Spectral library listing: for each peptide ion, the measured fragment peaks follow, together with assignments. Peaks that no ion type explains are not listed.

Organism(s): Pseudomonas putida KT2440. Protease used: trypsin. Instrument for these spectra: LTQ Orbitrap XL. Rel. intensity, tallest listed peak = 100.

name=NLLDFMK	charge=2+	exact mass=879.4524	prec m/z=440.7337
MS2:
[653.333]=39 = y5
[540.249]=28 = y4
[425.218]=18 = y3
[376.185]=13 = int LDF
[278.154]=16 = y2
[228.134]=11 = b2
[200.139]=100 = a2
[147.113]=33 = y1
[130.086]=3 = y1-NH3
[129.102]=25 = y1-H2O
[120.080]=22 = Imm-F
[88.040]=18 = Imm-D
[87.056]=7 = a1
[86.097]=89 = Imm-L/I
[84.081]=12 = Imm-K-NH3
Certainty: 99%